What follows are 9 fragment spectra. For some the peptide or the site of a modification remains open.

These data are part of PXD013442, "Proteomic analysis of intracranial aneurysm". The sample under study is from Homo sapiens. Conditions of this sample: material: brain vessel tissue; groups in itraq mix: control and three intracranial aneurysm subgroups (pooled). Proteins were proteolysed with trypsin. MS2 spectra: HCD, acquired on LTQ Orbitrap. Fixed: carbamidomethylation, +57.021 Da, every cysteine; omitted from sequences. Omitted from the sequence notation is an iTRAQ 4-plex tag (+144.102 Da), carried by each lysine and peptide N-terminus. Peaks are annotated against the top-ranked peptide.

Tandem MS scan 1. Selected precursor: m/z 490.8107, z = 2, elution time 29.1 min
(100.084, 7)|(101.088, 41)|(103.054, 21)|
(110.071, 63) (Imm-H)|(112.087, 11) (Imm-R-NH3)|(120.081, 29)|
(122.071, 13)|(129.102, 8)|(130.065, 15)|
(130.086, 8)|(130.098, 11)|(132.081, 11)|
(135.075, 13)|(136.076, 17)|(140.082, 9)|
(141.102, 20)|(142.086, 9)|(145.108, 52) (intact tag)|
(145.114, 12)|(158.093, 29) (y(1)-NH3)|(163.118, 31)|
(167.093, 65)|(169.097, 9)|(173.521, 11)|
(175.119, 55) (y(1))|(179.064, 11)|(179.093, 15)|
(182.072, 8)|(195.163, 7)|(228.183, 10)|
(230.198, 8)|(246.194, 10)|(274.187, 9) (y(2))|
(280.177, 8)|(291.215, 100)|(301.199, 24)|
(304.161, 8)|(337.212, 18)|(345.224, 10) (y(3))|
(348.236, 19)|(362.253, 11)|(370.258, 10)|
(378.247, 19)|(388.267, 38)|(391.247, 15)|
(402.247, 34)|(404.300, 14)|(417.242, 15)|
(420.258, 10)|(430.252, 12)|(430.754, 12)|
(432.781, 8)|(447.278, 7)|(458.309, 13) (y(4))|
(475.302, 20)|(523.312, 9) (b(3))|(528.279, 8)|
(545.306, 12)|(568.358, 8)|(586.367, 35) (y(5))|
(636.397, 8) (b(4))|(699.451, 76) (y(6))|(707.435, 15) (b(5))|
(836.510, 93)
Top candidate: HLQLAVR [probable]
Backbone bonds with an ion: 6 of 6

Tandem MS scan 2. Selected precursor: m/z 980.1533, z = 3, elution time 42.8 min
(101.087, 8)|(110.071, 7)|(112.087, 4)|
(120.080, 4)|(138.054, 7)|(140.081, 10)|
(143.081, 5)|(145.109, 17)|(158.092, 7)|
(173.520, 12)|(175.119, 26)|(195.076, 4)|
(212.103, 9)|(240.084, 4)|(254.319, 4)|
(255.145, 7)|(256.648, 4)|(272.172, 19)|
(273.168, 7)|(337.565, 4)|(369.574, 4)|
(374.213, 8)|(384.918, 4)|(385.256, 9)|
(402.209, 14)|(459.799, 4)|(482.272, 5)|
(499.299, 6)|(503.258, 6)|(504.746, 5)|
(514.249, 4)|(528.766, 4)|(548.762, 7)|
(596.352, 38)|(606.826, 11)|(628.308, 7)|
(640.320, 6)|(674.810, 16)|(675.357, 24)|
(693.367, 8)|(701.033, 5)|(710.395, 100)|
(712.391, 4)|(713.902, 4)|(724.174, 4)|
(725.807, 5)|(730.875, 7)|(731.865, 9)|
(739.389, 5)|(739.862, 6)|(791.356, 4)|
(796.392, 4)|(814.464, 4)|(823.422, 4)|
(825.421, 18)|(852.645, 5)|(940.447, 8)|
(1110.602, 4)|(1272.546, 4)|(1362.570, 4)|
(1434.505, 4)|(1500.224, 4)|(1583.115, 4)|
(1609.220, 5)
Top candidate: not identified

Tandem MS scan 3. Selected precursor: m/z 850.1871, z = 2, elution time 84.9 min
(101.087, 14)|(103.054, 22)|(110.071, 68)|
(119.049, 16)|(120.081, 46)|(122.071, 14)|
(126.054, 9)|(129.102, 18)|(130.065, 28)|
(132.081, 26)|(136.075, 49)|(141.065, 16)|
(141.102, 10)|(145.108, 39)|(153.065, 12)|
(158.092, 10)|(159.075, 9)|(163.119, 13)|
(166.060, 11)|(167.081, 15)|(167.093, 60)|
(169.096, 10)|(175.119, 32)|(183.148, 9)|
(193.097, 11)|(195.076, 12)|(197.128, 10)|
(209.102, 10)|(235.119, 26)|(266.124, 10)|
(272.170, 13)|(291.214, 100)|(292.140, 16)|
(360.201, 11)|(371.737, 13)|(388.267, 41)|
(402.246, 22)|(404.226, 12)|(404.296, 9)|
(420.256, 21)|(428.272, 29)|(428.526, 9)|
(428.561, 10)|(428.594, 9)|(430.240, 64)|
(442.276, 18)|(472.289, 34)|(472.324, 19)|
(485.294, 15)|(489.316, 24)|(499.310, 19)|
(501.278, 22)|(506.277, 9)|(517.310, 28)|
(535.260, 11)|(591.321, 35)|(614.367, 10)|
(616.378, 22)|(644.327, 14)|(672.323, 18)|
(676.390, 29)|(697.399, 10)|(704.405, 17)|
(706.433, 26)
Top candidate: no reliable match

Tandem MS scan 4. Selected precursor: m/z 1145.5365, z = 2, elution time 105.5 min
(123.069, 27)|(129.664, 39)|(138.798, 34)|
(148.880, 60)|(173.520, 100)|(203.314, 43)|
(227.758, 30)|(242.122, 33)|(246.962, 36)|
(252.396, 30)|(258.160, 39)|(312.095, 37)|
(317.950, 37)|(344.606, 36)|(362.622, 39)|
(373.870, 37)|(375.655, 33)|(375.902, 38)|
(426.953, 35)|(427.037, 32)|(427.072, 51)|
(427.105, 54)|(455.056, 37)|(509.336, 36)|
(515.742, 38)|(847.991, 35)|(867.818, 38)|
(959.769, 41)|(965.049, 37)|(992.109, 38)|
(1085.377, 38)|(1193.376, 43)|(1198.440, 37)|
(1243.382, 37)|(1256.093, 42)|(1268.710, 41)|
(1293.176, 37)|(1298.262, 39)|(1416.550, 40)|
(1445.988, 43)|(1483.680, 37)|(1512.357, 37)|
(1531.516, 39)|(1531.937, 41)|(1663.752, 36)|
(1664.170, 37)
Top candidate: unknown

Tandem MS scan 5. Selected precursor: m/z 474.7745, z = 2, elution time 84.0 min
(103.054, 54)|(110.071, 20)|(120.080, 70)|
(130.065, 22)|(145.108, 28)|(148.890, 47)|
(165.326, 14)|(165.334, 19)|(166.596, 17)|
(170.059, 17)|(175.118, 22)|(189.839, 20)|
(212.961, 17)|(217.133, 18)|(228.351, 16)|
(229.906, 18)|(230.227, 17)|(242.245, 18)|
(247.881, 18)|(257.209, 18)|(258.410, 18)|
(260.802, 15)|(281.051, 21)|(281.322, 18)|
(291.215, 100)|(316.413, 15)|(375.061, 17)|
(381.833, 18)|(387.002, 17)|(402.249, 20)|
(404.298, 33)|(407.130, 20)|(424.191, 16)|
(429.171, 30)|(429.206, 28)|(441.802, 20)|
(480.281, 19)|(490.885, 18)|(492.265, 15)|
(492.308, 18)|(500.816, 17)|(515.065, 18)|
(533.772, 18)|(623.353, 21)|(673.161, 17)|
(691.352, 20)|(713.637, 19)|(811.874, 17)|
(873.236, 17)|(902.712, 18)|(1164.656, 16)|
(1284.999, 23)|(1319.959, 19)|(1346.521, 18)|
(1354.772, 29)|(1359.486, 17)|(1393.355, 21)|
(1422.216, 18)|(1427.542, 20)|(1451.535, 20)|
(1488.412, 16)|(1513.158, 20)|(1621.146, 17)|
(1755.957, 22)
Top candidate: unknown

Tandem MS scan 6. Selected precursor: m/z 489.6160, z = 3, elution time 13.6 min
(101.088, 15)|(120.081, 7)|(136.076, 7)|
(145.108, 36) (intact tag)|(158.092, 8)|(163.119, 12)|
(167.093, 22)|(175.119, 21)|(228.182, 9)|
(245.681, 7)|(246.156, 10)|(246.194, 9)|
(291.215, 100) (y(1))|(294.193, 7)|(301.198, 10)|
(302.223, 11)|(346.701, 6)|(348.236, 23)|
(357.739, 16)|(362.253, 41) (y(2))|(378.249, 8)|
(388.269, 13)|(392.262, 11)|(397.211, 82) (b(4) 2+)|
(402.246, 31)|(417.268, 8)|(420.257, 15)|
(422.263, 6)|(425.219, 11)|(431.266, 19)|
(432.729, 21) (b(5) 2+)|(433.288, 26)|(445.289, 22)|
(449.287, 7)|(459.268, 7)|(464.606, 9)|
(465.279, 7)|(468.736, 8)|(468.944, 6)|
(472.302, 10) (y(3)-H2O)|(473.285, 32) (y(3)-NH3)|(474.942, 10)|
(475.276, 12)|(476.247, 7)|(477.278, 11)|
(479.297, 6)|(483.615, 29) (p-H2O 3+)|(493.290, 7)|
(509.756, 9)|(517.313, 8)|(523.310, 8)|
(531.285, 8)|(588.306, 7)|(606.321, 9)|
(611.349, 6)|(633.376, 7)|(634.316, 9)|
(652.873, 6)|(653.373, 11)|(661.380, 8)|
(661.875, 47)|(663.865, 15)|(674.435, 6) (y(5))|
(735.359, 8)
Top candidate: KTCDALQAK [uncertain]

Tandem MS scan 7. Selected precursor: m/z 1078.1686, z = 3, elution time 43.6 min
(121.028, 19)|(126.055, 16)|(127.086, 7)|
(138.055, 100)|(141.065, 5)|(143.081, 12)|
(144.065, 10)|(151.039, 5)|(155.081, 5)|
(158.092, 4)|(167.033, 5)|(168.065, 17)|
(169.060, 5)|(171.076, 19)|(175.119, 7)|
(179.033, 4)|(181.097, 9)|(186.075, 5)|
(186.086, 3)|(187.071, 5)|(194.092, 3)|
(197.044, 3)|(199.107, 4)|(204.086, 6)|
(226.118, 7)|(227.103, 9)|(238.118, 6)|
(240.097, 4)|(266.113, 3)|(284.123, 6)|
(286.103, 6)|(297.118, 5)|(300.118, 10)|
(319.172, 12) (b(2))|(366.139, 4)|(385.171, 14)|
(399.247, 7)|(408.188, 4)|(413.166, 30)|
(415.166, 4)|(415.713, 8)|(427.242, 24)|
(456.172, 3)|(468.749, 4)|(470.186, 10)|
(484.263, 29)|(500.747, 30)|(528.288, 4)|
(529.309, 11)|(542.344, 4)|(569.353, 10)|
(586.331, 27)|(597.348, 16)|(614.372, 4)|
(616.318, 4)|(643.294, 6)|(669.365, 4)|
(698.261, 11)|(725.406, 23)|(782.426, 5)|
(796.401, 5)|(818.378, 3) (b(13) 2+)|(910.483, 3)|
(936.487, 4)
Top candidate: SSWIDPPEEEHSPQLTQAELESCM(+15.99)K [uncertain] or M(+15.99)GNEASYPAEMCSHFDNDEIKRLGR via the M+1 peak [outside chance]

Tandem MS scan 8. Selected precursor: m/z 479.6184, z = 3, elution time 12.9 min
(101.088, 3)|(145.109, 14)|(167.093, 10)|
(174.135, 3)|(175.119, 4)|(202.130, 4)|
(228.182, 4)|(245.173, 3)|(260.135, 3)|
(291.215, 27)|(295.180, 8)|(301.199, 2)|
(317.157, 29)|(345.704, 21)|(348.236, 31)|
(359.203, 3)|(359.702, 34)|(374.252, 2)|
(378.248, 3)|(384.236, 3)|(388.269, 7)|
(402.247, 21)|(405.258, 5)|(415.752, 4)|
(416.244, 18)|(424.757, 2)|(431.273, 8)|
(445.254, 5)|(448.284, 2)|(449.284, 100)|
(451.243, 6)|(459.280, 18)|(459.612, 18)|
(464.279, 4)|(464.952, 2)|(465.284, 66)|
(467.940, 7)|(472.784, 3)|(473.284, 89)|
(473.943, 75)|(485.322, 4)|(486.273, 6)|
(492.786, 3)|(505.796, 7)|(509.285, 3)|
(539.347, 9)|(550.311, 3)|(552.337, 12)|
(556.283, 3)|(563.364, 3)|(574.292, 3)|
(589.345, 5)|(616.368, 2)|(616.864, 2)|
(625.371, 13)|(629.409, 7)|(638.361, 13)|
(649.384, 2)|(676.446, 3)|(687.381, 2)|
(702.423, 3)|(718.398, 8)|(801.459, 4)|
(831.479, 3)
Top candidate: no reliable match

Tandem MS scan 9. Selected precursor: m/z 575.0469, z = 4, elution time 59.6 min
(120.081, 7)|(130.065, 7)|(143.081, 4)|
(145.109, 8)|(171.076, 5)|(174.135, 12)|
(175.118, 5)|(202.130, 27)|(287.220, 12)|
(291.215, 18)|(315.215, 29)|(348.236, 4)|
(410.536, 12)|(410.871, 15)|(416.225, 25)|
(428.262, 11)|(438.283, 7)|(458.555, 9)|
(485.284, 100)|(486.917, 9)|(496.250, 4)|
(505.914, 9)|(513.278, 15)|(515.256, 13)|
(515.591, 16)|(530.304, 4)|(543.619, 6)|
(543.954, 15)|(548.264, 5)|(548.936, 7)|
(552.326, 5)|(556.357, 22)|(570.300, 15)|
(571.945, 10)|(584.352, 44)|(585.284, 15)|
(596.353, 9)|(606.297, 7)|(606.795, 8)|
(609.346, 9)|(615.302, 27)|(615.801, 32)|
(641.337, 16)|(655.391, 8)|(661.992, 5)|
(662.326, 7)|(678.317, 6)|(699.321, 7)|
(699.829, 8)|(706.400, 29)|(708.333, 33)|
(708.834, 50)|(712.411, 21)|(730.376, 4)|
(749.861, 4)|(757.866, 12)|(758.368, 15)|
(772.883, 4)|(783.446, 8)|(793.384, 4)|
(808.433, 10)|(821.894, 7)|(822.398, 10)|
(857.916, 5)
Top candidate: unidentified